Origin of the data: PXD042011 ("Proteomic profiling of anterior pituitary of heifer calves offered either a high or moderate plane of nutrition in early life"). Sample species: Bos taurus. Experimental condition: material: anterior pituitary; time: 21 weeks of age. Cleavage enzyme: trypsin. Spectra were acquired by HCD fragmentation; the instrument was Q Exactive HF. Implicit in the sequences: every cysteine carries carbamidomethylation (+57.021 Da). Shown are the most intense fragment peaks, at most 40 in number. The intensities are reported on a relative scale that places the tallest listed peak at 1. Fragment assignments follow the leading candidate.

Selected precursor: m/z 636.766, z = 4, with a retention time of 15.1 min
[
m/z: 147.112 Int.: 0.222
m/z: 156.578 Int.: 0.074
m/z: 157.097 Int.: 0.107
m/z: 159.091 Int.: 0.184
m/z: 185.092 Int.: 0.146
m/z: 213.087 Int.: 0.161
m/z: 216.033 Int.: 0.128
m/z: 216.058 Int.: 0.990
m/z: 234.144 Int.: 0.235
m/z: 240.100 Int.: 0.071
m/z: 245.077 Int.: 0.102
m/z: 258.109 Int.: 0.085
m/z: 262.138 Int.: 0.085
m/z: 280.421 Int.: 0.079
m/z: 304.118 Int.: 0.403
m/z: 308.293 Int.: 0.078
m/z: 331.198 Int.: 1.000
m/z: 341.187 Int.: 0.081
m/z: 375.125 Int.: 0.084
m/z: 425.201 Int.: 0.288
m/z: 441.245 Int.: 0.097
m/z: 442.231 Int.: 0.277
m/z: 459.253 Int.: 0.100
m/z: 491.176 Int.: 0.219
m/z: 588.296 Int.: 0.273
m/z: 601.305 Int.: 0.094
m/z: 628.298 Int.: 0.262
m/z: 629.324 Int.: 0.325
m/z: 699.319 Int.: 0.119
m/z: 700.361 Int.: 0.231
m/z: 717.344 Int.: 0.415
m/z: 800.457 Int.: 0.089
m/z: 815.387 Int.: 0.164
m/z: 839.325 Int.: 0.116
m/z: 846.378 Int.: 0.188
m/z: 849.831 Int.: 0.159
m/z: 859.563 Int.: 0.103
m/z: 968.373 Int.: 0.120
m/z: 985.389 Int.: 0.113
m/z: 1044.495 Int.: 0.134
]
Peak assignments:
m/z 147.112: y1
m/z 157.097: y3-H2O++
m/z 159.091: imm W
m/z 185.092: internal-PS
m/z 234.144: y2
m/z 245.077: internal-DE
m/z 258.109: internal-EQ
m/z 331.198: y3
m/z 441.245: y4-H2O
m/z 442.231: y4-NH3
m/z 459.253: y4
m/z 588.296: y5
m/z 699.319: y6-H2O
m/z 717.344: y6
m/z 839.325: b7
m/z 846.378: y7
m/z 849.831: b14++
m/z 968.373: b8
First choice: HRADEDDEKEWGDDEEEQPSK (90%)
Elemental formula: C103H150N30O46
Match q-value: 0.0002
Protein: Spliceosome associated factor 3, U4/U6 recycling protein (SART3, A0ABI0NTJ2)
Position in protein: 623-643
Residues the ladder does not order: H1-D7, K9-D14
Likely co-fragmented peptide: QTTQDAPEEVR [z=2] - y5 629.324, y6 700.361, y7 815.387, y9 1044.495